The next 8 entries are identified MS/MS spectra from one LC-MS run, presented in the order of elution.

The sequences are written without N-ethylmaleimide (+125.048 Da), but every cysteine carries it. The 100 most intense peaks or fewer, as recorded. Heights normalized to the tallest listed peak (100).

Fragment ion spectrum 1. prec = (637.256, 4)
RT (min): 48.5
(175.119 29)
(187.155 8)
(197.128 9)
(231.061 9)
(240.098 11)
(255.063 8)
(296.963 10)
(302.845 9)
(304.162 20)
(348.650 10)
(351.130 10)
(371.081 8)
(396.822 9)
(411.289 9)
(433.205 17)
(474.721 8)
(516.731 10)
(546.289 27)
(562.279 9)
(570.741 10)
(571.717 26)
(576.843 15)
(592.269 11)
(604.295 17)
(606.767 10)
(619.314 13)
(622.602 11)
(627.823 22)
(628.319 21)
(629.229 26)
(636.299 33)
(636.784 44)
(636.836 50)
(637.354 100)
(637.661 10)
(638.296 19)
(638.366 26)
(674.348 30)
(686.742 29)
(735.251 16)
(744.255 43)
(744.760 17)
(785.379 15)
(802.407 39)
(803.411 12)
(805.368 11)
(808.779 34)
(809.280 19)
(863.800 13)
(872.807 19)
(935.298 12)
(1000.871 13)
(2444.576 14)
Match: HKTGDDDDEEDDDEQQQLEER
Confidence in the match: secure, 99%
Other possibilities: -
Share of listed intensity explained: 44%; Protein match: Zinc finger protein hangover (hang, Q9VXG1); Position in protein: 1267-1287; Neutral mass: 2544.995 Da
Ions assigned: 175.119 [y1]; 231.061 [int(DD)]; 304.162 [y2]; 433.205 [y3]; 546.289 [y4]; 571.717 [b10(2+)]; 629.229 [b11(2+)]; 674.348 [y5]; 686.742 [b12(2+)]; 735.251 [b13-H2O(2+)]; 744.255 [b13(2+)]; 744.760 [b13(2+) isotope]; 785.379 [y6-NH3]; 802.407 [y6]; 803.411 [y6 isotope]; 808.779 [b14(2+)]; 809.280 [b14(2+) isotope]; 863.800 [b15-H2O(2+)]; 872.807 [b15(2+)]; 1000.871 [b17(2+)]

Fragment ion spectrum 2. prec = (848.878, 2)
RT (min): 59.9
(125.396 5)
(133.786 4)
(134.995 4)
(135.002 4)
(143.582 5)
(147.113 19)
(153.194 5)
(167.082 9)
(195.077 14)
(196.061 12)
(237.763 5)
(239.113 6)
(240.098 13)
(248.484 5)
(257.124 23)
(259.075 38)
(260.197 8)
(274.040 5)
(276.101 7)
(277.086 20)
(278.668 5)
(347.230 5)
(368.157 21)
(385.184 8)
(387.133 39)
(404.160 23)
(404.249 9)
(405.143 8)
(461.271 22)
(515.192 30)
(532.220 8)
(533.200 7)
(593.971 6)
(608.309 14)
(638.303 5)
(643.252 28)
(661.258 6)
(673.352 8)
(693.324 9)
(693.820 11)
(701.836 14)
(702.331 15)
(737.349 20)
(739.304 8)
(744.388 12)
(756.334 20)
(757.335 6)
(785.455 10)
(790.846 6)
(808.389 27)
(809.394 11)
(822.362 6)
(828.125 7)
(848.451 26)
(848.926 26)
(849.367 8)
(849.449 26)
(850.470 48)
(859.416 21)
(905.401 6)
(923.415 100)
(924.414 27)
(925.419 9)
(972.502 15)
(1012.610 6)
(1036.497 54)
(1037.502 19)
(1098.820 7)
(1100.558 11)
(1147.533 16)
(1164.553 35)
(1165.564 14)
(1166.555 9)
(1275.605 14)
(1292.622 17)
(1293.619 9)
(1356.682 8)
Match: EM[Oxidation]QQQIDAEM[Oxidation]GGSIK
Confidence in the match: secure, 99%
Other possibilities: -
Share of listed intensity explained: 71%; Neutral mass: 1695.741 Da
Ions assigned: 147.113 [y1]; 257.124 [int(QQ)]; 259.075 [b2-H2O]; 260.197 [y2]; 276.101 [int(M[Oxidation]Q)]; 277.086 [b2]; 347.230 [y3]; 385.184 [int(QQQ)]; 387.133 [b3-H2O]; 404.160 [int(M[Oxidation]QQ)]; 404.249 [y4]; 405.143 [b3]; 461.271 [y5]; 515.192 [b4-H2O]; 532.220 [int(M[Oxidation]QQQ)]; 533.200 [b4]; 608.309 [y6]; 638.303 [y12-NH3(2+)]; 643.252 [b5-H2O]; 661.258 [b5]; 673.352 [y7-CH4SO]; 701.836 [y13-H2O(2+)]; 702.331 [y13-NH3(2+)]; 737.349 [y7]; 744.388 [y8-CH4SO]; 756.334 [b6-H2O]; 757.335 [b6-H2O isotope]; 808.389 [y8]; 809.394 [y8 isotope]; 859.416 [y9-CH4SO]; 905.401 [y9-H2O]; 923.415 [y9]; 924.414 [y9 isotope]; 925.419 [y9 2nd isotope]; 972.502 [y10-CH4SO]; 1036.497 [y10]; 1037.502 [y10 isotope]; 1100.558 [y11-CH4SO]; 1147.533 [y11-NH3]; 1164.553 [y11]; 1165.564 [y11 isotope]; 1275.605 [y12-NH3]; 1292.622 [y12]; 1293.619 [y12 isotope]; 1356.682 [y13-CH4SO]

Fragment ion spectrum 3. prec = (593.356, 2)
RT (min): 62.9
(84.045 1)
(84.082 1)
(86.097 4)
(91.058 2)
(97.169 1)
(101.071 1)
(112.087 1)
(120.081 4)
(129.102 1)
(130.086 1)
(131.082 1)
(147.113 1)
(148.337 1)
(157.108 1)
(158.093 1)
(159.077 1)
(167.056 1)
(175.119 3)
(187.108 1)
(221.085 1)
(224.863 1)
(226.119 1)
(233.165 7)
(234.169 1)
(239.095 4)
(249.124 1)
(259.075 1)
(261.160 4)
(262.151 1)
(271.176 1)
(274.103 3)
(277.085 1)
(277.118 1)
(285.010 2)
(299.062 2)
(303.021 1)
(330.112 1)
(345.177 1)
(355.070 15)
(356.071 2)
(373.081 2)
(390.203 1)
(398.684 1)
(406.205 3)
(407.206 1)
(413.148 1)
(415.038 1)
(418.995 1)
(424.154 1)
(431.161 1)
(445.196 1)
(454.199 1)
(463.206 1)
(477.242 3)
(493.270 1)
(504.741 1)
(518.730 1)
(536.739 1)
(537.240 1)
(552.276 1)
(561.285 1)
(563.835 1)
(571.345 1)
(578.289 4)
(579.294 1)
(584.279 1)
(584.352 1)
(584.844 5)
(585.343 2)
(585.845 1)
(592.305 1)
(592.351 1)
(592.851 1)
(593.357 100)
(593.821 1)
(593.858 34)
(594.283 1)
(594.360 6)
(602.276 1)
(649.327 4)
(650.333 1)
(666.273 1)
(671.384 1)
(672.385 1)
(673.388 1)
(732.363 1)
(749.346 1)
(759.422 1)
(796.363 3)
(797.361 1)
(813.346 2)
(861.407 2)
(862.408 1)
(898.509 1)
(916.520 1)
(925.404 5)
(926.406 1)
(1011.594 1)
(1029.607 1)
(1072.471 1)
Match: RITTQAVQIR
Confidence in the match: probable, 90%
Other possibilities: -
Share of listed intensity explained: 58%; Neutral mass: 1184.697 Da
Ions assigned: 84.045 [Imm-Q-NH3]; 86.097 [Imm-L/I]; 101.071 [Imm-Q]; 112.087 [Imm-R-NH3]; 157.108 [y1-H2O]; 158.093 [y1-NH3]; 175.119 [y1]; 271.176 [y2-NH3]; 584.352 [precursor-H2O(2+)]; 584.844 [precursor-NH3(2+)]; 585.343 [precursor-NH3(2+) isotope]; 585.845 [precursor-NH3(2+) 2nd isotope]; 593.357 [precursor(2+)]; 593.858 [precursor(2+) isotope]; 594.360 [precursor(2+) 2nd isotope]; 671.384 [b6]; 672.385 [b6 isotope]; 898.509 [b8]; 916.520 [y8]; 1011.594 [b9]; 1029.607 [y9]
Apparently also in the isolation window: LFEM[Oxidation]ATAGSSR (2+, m/z 593.28): 261.160 [b2]; 262.151 [y2]; 390.203 [b3]; 406.205 [y4]; 477.242 [y5]; 537.240 [b4]; 578.289 [y6]; 649.327 [y7]; 796.363 [y8]; 925.404 [y9]; 1072.471 [y10]

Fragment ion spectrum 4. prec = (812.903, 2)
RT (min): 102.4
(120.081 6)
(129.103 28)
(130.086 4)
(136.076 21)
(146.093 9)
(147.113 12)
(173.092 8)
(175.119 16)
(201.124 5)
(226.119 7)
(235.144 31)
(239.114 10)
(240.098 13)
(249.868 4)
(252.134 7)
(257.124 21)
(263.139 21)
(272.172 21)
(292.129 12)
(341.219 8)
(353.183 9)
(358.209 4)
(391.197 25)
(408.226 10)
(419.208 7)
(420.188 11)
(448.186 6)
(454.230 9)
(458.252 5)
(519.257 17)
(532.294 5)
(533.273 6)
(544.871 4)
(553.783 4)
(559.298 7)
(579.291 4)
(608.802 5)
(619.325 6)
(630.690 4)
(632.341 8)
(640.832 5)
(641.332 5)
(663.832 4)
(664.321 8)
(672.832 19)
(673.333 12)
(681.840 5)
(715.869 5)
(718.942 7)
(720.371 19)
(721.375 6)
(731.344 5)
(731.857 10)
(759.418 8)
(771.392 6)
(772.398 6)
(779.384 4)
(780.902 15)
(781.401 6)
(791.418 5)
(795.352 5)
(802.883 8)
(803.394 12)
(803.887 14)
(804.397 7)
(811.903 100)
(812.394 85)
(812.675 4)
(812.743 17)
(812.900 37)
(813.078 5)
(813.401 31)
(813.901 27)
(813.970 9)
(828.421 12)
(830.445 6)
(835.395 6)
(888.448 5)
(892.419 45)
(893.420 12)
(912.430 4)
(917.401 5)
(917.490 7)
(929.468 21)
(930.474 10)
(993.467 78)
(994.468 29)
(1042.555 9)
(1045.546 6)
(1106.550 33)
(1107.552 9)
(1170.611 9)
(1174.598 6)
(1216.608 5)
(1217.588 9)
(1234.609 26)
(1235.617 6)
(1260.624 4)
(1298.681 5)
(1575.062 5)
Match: VYQQLTGDTSLM[Oxidation]PR
Confidence in the match: secure, 99%
Other possibilities: -
Share of listed intensity explained: 57%; Protein match: Eukaryotic translation initiation factor 2-alpha kinase (PEK, Q9NIV1); Position in protein: 394-407; Neutral mass: 1623.791 Da
Ions assigned: 136.076 [Imm-Y]; 175.119 [y1]; 201.124 [int(SL)]; 235.144 [a2]; 257.124 [int(QQ)]; 263.139 [b2]; 272.172 [y2]; 292.129 [int(YQ)]; 391.197 [b3]; 419.208 [y3]; 420.188 [int(YQQ)]; 519.257 [b4]; 532.294 [y4]; 533.273 [int(YQQL)]; 553.783 [y10(2+)]; 608.802 [y11-H2O(2+)]; 619.325 [y5]; 632.341 [b5]; 672.832 [y12-H2O(2+)]; 673.333 [y12-H2O(2+) isotope]; 681.840 [y12(2+)]; 720.371 [y6]; 721.375 [y6 isotope]; 772.398 [b7-H2O]; 780.902 [precursor-CH4SO(2+)]; 781.401 [precursor-CH4SO(2+) isotope]; 812.900 [precursor(2+)]; 813.401 [precursor(2+) isotope]; 813.901 [precursor(2+) 2nd isotope]; 828.421 [y8-CH4SO]; 835.395 [y7]; 892.419 [y8]; 893.420 [y8 isotope]; 929.468 [y9-CH4SO]; 930.474 [y9-CH4SO isotope]; 993.467 [y9]; 994.468 [y9 isotope]; 1042.555 [y10-CH4SO]; 1106.550 [y10]; 1107.552 [y10 isotope]; 1170.611 [y11-CH4SO]; 1216.608 [y11-H2O]; 1217.588 [y11-NH3]; 1234.609 [y11]; 1235.617 [y11 isotope]

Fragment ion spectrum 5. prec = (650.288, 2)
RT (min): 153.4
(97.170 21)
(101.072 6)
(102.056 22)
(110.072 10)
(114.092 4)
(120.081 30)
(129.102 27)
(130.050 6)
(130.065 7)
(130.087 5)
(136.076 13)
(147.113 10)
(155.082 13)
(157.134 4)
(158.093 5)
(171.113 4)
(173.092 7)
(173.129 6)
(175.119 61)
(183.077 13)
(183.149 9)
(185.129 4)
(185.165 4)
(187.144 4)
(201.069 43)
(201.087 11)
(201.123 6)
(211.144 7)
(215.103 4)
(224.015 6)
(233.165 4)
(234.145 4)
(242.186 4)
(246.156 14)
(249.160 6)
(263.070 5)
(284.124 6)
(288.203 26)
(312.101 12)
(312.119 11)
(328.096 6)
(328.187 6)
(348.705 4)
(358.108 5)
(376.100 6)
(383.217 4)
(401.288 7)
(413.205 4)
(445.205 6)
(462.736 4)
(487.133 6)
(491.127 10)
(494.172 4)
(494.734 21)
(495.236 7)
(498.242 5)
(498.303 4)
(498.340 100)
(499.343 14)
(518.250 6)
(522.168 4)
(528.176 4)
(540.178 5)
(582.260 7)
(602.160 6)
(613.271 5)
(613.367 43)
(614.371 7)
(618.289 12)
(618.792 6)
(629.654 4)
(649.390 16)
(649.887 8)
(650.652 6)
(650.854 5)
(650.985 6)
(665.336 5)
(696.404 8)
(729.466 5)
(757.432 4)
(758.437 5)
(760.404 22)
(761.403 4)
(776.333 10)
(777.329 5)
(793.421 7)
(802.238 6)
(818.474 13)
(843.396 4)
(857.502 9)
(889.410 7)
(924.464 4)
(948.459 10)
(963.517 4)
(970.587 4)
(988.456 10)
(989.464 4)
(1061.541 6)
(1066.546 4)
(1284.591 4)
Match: [Gln->pyro-Glu]-QAECM[Oxidation]DPLLR
Confidence in the match: secure, 99%
Other possibilities: -
Share of listed intensity explained: 46%; Neutral mass: 1298.561 Da
Ions assigned: 101.072 [Imm-Q]; 102.056 [Imm-E]; 155.082 [a2]; 158.093 [y1-NH3]; 175.119 [y1]; 183.077 [b2]; 284.124 [a3]; 288.203 [y2]; 312.119 [b3]; 401.288 [y3]; 462.736 [y7-CH4SO(2+)]; 491.127 [int(CM[Oxidation]D)]; 494.734 [y7(2+)]; 495.236 [y7(2+) isotope]; 498.340 [y4]; 499.343 [y4 isotope]; 522.168 [b4-H2O]; 540.178 [b4]; 613.367 [y5]; 614.371 [y5 isotope]; 618.289 [precursor-CH4SO(2+)]; 618.792 [precursor-CH4SO(2+) isotope]; 696.404 [y6-CH4SO]; 760.404 [y6]; 761.403 [y6 isotope]; 802.238 [b6]; 924.464 [y7-CH4SO]; 988.456 [y7]; 989.464 [y7 isotope]
Apparently also in the isolation window: DRPPLVDIGVLYDGHER (3+, m/z 651.00): 498.242 [y4]; 613.271 [y5]; 776.333 [y6]; 793.421 [b7]

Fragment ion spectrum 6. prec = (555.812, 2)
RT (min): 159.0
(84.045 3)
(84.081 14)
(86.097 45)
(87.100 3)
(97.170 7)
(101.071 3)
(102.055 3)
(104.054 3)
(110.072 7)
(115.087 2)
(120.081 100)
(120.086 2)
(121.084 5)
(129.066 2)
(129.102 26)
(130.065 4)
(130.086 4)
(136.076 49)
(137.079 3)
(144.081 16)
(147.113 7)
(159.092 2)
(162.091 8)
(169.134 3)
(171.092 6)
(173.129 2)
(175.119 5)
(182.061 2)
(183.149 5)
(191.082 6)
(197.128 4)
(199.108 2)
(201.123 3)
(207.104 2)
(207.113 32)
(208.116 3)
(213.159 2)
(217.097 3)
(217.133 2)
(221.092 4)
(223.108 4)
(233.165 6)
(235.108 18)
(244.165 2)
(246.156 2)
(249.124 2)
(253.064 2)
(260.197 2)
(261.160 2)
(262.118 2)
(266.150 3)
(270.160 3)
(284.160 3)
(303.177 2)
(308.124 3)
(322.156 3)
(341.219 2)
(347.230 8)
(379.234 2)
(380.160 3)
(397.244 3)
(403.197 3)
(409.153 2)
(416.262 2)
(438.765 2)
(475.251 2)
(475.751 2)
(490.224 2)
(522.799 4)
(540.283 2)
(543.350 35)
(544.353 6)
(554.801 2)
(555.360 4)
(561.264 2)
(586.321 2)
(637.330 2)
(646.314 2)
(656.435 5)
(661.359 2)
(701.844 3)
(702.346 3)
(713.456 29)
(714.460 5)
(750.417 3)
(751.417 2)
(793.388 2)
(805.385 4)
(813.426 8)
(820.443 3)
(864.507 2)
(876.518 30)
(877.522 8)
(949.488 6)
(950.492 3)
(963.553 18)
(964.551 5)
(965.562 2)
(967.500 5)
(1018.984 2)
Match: FSYGLPVSLK
Confidence in the match: secure, 99%
Other possibilities: -
Share of listed intensity explained: 70%; Protein match: Tyrosine-protein kinase Shark (Shark, Q24145); Position in protein: 391-400; Neutral mass: 1109.609 Da
Ions assigned: 84.081 [Imm-K-NH3]; 86.097 [Imm-L/I]; 87.100 [Imm-L/I isotope]; 120.081 [Imm-F]; 121.084 [Imm-F isotope]; 129.102 [y1-H2O]; 130.086 [y1-NH3]; 136.076 [Imm-Y]; 137.079 [Imm-Y isotope]; 147.113 [y1]; 169.134 [int(PV-CO)]; 173.129 [int(SL-CO)]; 197.128 [int(PV)]; 201.123 [int(SL)]; 207.113 [a2]; 208.116 [a2 isotope]; 217.097 [b2-H2O]; 221.092 [int(YG)]; 235.108 [b2]; 260.197 [y2]; 266.150 [int(PVS-H2O)]; 284.160 [int(PVS)]; 308.124 [int(SYG)]; 347.230 [y3]; 380.160 [b3-H2O]; 397.244 [int(LPVS)]; 438.765 [y8(2+)]; 543.350 [y5]; 544.353 [y5 isotope]; 656.435 [y6]; 713.456 [y7]; 714.460 [y7 isotope]; 876.518 [y8]; 877.522 [y8 isotope]; 963.553 [y9]; 964.551 [y9 isotope]; 965.562 [y9 2nd isotope]

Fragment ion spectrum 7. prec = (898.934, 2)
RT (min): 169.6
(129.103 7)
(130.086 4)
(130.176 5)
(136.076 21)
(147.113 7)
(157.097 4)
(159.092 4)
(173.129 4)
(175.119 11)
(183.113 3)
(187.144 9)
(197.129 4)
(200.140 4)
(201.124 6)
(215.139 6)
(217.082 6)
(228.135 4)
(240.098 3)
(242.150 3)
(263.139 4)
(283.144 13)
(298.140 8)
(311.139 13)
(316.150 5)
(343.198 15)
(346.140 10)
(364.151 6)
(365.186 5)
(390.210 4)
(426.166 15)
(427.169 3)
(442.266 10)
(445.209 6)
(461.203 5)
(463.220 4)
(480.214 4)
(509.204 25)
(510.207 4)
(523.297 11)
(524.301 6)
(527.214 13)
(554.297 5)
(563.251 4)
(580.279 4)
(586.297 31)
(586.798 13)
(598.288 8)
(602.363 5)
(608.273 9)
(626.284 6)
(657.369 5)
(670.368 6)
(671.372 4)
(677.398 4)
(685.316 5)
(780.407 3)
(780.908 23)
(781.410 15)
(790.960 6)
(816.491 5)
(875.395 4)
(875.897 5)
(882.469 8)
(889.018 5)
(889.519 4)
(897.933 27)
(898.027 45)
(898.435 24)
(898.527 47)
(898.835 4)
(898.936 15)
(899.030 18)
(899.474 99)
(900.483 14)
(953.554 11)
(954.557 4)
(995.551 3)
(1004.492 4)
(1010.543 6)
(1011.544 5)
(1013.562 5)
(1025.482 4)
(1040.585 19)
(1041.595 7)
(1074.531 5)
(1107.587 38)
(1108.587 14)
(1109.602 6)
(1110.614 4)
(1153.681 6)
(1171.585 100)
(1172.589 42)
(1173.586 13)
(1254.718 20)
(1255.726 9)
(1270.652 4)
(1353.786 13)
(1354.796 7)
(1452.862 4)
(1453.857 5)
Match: YFDTVPPATAM[Oxidation]CVLK
Confidence in the match: probable, 90%
Other possibilities: -
Share of listed intensity explained: 41%; Protein match: Splicing factor 3B subunit 3 (Sf3b3, Q9W0M7); Position in protein: 329-343; Neutral mass: 1795.853 Da
Ions assigned: 129.103 [y1-H2O]; 130.086 [y1-NH3]; 136.076 [Imm-Y]; 147.113 [y1]; 283.144 [a2]; 298.140 [int(DTV-H2O)]; 311.139 [b2]; 316.150 [int(DTV)]; 346.140 [int(FDT-H2O)]; 364.151 [int(FDT)]; 426.166 [b3]; 427.169 [b3 isotope]; 445.209 [y7-NH3(2+)]; 463.220 [int(FDTV)]; 509.204 [b4-H2O]; 510.207 [b4-H2O isotope]; 527.214 [b4]; 554.297 [y10-CH4SO(2+)]; 586.297 [y10(2+)]; 586.798 [y10(2+) isotope]; 598.288 [a5]; 608.273 [b5-H2O]; 626.284 [b5]; 898.936 [precursor(2+)]; 1074.531 [y9]; 1107.587 [y10-CH4SO]; 1108.587 [y10-CH4SO isotope]; 1171.585 [y10]; 1172.589 [y10 isotope]; 1173.586 [y10 2nd isotope]; 1270.652 [y11]
Apparently also in the isolation window: TLQVVTLSHTLLVNTR (2+, m/z 898.02): 175.119 [y1]; 215.139 [b2]; 343.198 [b3]; 390.210 [y3]; 442.266 [b4]; 602.363 [y5]; 816.491 [y7]; 953.554 [y8]; 1040.585 [y9]; 1254.718 [y11]; 1353.786 [y12]; 1452.862 [y13]

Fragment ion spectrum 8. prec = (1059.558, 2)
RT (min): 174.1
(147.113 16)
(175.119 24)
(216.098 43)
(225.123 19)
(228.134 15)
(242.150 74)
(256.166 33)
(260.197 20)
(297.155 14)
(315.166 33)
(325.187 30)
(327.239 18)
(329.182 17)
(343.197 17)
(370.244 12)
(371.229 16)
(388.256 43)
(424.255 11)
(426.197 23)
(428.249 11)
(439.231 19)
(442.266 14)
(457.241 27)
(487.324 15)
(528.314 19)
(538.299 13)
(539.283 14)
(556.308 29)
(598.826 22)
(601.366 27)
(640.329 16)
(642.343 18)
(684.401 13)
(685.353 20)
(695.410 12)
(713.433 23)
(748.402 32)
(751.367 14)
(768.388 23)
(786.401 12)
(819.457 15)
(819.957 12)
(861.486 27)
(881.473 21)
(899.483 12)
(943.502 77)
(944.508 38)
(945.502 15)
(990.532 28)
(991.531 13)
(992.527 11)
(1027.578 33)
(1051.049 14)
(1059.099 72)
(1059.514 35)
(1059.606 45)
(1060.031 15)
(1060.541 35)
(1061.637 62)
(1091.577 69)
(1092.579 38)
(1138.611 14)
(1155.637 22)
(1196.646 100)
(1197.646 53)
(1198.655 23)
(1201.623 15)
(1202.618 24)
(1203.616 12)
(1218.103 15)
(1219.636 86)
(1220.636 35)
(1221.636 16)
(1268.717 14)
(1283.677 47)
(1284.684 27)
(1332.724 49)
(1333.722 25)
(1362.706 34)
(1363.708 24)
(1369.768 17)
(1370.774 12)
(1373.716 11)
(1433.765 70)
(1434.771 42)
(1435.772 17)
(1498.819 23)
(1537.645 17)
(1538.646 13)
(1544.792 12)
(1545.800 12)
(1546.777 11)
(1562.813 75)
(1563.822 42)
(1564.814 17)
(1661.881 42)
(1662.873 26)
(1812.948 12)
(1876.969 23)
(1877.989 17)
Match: LQSQVETLQTEIM[Oxidation]NVQIK
Confidence in the match: secure, 99%
Other possibilities: -
Share of listed intensity explained: 60%; Neutral mass: 2117.101 Da
Ions assigned: 147.113 [y1]; 216.098 [int(QS)]; 225.123 [b2-NH3]; 228.134 [int(QV)]; 242.150 [b2]; 260.197 [y2]; 297.155 [int(SQV-H2O)]; 315.166 [int(SQV)]; 325.187 [int(TLQ-H2O)]; 329.182 [b3]; 343.197 [int(TLQ)]; 370.244 [y3-H2O]; 371.229 [y3-NH3]; 388.256 [y3]; 439.231 [b4-H2O]; 457.241 [b4]; 487.324 [y4]; 528.314 [a5]; 538.299 [b5-H2O]; 539.283 [b5-NH3]; 556.308 [b5]; 601.366 [y5]; 684.401 [y6-CH4SO]; 685.353 [b6]; 748.402 [y6]; 768.388 [b7-H2O]; 786.401 [b7]; 861.486 [y7]; 881.473 [b8-H2O]; 899.483 [b8]; 990.532 [y8]; 991.531 [y8 isotope]; 992.527 [y8 2nd isotope]; 1027.578 [y9-CH4SO]; 1051.049 [precursor-NH3(2+)]; 1091.577 [y9]; 1092.579 [y9 isotope]; 1155.637 [y10-CH4SO]; 1201.623 [y10-H2O]; 1202.618 [y10-NH3]; 1203.616 [y10-NH3 isotope]; 1219.636 [y10]; 1220.636 [y10 isotope]; 1221.636 [y10 2nd isotope]; 1268.717 [y11-CH4SO]; 1332.724 [y11]; 1333.722 [y11 isotope]; 1369.768 [y12-CH4SO]; 1370.774 [y12-CH4SO isotope]; 1433.765 [y12]; 1434.771 [y12 isotope]; 1435.772 [y12 2nd isotope]; 1498.819 [y13-CH4SO]; 1544.792 [y13-H2O]; 1545.800 [y13-H2O isotope]; 1562.813 [y13]; 1563.822 [y13 isotope]; 1564.814 [y13 2nd isotope]; 1661.881 [y14]; 1662.873 [y14 isotope]; 1876.969 [y16]

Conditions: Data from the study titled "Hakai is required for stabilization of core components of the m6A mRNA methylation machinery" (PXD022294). Source species: Drosophila melanogaster. Sample details: strain: S2R+; material: cells; genotype: control knockdown (lacZ dsRNA). enzyme=trypsin. Fragmentation: HCD; instrument: Q Exactive Plus.